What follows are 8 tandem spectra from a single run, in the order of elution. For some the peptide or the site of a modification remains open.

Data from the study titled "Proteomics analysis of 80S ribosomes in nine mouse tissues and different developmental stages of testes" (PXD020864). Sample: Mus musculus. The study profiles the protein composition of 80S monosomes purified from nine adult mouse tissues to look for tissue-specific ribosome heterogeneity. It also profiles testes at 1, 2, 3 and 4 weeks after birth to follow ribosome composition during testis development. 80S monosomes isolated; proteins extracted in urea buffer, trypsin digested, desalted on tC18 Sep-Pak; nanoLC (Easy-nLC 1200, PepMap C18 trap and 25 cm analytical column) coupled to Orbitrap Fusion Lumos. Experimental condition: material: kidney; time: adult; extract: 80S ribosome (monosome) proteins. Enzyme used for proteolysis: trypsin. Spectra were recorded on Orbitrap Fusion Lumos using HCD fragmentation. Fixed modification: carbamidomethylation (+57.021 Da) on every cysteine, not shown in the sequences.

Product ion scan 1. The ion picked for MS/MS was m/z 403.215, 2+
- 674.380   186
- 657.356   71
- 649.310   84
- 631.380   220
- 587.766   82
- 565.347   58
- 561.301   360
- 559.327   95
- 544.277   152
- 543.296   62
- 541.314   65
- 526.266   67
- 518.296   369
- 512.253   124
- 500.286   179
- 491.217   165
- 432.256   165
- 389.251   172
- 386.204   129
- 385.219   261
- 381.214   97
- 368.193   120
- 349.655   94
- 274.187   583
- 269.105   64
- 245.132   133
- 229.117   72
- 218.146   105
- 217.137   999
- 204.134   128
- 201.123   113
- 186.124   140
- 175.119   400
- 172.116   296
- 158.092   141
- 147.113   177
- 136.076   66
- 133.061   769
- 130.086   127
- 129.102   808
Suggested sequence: MLEGK[Carbamyl]GK 75%; or [Carbamyl]-MLEGKGK 10%
Too few site-determining ions to place the modification firmly.
Source protein: Dihydrolipoyllysine-residue acetyltransferase component of pyruvate dehydrogenase complex, mitochondrial (Dlat, Q8BMF4)
Location: 462-468
Protein's organism: Mus musculus
Marked peaks under the best match:
* 147.113 = y1
* 204.134 = y2
* 432.256 = y4
* 561.301 = y5
* 674.380 = y6
* 245.132 = b2
* 129.102 = y1-H2O
* 130.086 = y1-NH3
* 186.124 = y2-H2O
* 544.277 = y5-NH3
* 657.356 = y6-NH3
* 217.137 = a2

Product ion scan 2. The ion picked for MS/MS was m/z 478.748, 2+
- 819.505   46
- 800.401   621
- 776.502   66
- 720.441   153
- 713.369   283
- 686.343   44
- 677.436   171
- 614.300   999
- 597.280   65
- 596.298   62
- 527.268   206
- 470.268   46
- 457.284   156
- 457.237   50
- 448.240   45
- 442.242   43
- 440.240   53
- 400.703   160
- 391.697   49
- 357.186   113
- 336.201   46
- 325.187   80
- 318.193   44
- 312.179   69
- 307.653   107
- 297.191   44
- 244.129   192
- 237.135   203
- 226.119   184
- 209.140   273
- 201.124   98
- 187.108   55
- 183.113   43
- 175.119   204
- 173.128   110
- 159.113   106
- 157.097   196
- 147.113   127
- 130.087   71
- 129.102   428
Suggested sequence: [Carbamyl]-LSVSSQHR 85%
Bonds covered: 7 of 7
Marked peaks:
* 175.119 = y1
* 312.179 = y2
* 440.240 = y3
* 527.268 = y4
* 614.300 = y5
* 307.653 = y5 2+
* 713.369 = y6
* 357.186 = y6 2+
* 800.401 = y7
* 400.703 = y7 2+
* 157.097 = b1
* 244.129 = b2
* 391.697 = b7 2+
* 226.119 = b2-H2O
* 325.187 = b3-H2O
* 129.102 = a1
* 159.113 = int(SV-CO)
* 187.108 = int(SV)

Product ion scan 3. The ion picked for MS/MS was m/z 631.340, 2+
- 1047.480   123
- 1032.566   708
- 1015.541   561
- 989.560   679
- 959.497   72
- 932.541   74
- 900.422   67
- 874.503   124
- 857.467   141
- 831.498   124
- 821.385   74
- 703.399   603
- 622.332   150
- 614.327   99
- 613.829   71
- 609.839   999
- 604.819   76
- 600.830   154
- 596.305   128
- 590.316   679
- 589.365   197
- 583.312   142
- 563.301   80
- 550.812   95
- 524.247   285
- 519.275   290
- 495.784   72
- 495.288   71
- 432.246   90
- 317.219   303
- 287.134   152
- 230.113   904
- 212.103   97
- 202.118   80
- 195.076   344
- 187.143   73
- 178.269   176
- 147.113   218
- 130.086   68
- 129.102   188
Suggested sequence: TQGTK[Carbamyl]IASDGLK 90%
Bonds covered: 9 of 11
Marked peaks:
* 147.113 = y1
* 317.219 = y3
* 432.246 = y4
* 519.275 = y5
* 590.316 = y6
* 703.399 = y7
* 874.503 = y8
* 1032.566 = y10
* 230.113 = b2
* 287.134 = b3
* 129.102 = y1-H2O
* 130.086 = y1-NH3
* 857.467 = y8-NH3
* 1015.541 = y10-NH3
* 212.103 = b2-H2O
* 202.118 = a2
* 622.332 = parent-H2O 2+

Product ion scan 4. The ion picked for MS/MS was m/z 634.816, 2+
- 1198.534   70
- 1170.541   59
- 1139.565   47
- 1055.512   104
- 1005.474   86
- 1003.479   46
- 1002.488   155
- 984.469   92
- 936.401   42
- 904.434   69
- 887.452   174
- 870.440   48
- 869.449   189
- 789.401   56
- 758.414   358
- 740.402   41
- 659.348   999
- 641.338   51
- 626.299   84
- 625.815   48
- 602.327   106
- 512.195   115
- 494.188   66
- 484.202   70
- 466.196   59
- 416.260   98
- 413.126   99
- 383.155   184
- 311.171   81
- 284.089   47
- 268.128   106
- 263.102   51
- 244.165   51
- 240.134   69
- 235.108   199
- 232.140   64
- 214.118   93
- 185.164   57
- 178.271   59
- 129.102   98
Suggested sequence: VNAD[Dehydrated]EVGGEALGR 60%; or VNADE[Dehydrated]VGGEALGR 25%
Too few site-determining ions to place the modification firmly.
Marked peaks under the best match:
* 232.140 = y2
* 416.260 = y4
* 602.327 = y6
* 659.348 = y7
* 758.414 = y8
* 887.452 = y9
* 984.469 = y10
* 1055.512 = y11
* 214.118 = b2
* 641.338 = y7-H2O
* 740.402 = y8-H2O
* 869.449 = y9-H2O
* 870.440 = y9-NH3
* 268.128 = b3-NH3
* 494.188 = b5-NH3
* 625.815 = parent-H2O 2+
* 626.299 = parent-NH3 2+
* 383.155 = int(D[Dehydrated]EVG)

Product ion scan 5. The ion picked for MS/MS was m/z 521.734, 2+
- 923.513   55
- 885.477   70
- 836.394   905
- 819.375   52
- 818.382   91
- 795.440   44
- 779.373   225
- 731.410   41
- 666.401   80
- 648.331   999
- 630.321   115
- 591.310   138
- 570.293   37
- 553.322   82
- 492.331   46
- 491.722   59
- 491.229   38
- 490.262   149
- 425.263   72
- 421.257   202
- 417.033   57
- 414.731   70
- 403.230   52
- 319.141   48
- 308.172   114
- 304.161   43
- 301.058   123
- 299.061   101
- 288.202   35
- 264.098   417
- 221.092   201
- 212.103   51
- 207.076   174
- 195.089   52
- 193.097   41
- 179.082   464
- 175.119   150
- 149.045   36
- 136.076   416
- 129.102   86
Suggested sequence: [Carbamyl]-YGMGTSVER 85%
Bonds covered: 8 of 8
Source protein: Pyruvate dehydrogenase E1 component subunit alpha, somatic form, mitochondrial (Pdha1, P35486)
Location: 227-235
Protein's organism: Mus musculus
Marked peaks:
* 175.119 = y1
* 304.161 = y2
* 403.230 = y3
* 490.262 = y4
* 591.310 = y5
* 648.331 = y6
* 779.373 = y7
* 836.394 = y8
* 207.076 = b1
* 264.098 = b2
* 630.321 = y6-H2O
* 818.382 = y8-H2O
* 819.375 = y8-NH3
* 179.082 = a1
* 136.076 = immonium Y

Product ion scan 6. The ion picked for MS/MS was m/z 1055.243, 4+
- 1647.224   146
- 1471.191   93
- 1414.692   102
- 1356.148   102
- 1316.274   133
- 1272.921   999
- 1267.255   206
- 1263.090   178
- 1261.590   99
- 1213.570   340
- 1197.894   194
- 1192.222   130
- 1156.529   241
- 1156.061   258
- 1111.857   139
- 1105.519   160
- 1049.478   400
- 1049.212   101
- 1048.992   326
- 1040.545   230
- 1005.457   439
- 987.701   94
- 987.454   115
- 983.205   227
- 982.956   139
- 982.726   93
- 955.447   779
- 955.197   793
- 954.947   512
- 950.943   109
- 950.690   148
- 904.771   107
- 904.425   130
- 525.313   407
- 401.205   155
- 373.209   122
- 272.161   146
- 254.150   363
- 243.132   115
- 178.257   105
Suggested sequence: ASLEPEQEAGHQTEGKVDTLSPEEEARGQAESEGDVPGPR isolated at M+1 85%
Bonds covered: 11 of 39
Source protein: Cell growth regulator with EF hand domain protein 1 (Cgref1, Q8R1U2)
Location: 197-236
Protein's organism: Mus musculus
Marked peaks:
* 525.313 = y5
* 1005.457 = y19 2+
* 1048.992 = y20 2+
* 1105.519 = y21 2+
* 1156.061 = y22 2+
* 1213.570 = y23 2+
* 1263.090 = y24 2+
* 1111.857 = y32 3+
* 1272.921 = y36 3+
* 272.161 = b3
* 401.205 = b4
* 955.447 = b9
* 254.150 = b3-H2O
* 373.209 = a4
* 243.132 = int(LE)

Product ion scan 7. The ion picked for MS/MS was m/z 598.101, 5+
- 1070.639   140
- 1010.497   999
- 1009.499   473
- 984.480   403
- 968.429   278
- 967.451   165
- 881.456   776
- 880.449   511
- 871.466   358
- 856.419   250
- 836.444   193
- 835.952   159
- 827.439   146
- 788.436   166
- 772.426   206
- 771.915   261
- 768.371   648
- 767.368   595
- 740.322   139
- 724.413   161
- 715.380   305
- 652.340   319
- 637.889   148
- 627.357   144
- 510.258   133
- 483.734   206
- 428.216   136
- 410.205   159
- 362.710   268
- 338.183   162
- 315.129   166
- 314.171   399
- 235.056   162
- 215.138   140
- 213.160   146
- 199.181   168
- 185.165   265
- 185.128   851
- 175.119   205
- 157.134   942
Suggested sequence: ENALVQMADGSQAQLAMSHLNGHKLHGK isolated at M+1 60%
Marked peaks:
* 715.380 = y13 2+
* 771.915 = y14 2+
* 835.952 = y15 2+
* 871.466 = y16 2+
* 315.129 = b3
* 428.216 = b4
* 827.439 = y15-NH3 2+
* 410.205 = b4-H2O
* 510.258 = b5-NH3
* 768.371 = b7-H2O

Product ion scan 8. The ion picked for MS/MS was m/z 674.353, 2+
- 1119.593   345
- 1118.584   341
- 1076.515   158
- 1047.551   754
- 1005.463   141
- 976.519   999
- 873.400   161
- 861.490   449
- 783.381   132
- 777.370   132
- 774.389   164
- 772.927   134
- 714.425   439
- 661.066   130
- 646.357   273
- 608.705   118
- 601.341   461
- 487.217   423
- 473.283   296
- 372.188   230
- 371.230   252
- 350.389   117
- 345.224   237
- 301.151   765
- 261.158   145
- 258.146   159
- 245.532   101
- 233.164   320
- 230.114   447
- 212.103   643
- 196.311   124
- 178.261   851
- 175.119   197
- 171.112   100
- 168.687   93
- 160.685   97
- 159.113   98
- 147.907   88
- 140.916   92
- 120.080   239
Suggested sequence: [Carbamyl]-SVAADFIQQGIR 90%
Bonds covered: 9 of 11
Source protein: Dehydrogenase/reductase SDR family member 6 (Bdh2, Q8JZV9)
Location: 160-171
Protein's organism: Mus musculus
Marked peaks:
* 175.119 = y1
* 345.224 = y3
* 473.283 = y4
* 601.341 = y5
* 714.425 = y6
* 861.490 = y7
* 976.519 = y8
* 1047.551 = y9
* 1118.584 = y10
* 230.114 = b2
* 301.151 = b3
* 372.188 = b4
* 487.217 = b5
* 212.103 = b2-H2O
* 171.112 = int(VA)
* 233.164 = int(FI-CO)
* 261.158 = int(FI)
* 120.080 = immonium F
* 1119.593 = y10 isotope